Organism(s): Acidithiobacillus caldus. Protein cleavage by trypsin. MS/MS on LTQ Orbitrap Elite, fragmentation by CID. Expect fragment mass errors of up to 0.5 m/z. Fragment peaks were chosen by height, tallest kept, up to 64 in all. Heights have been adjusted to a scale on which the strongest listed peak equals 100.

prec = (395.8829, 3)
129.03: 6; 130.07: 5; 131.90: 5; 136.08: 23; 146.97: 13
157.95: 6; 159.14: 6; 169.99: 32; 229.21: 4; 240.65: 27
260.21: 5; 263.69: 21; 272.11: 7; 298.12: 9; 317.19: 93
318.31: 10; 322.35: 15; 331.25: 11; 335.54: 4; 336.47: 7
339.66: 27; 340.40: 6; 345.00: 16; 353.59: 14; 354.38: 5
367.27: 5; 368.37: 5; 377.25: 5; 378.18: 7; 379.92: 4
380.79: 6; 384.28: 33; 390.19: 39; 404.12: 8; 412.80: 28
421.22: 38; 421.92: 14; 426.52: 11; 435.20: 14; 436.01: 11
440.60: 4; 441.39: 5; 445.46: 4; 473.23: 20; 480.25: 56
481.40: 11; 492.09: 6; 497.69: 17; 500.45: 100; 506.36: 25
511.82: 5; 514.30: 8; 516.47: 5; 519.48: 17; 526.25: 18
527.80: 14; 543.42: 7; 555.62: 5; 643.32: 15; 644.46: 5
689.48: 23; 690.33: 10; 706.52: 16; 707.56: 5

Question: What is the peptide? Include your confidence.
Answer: WKLDYYGIK
Reliability: confident

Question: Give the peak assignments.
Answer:
  146.97 y1
  260.21 y2
  317.19 y3
  480.25 y4
  240.65 y4++
  643.32 y5
  322.35 y5++
  379.92 y6++
  500.45 y8++
  543.42 b4
  272.11 b4++
  706.52 b5
  353.59 b5++
  435.20 b6++
  298.12 b2-NH3
  390.19 precursor-H2O+++
  136.08 immonium Y
  481.40 y4 isotope
  644.46 y5 isotope
  707.56 b5 isotope

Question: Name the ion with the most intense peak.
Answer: The peak at m/z 500.45 belongs to y8++, i.e. the last 8 residues (KLDYYGIK), charge 2+.

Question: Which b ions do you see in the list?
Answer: b4, b5 and b6.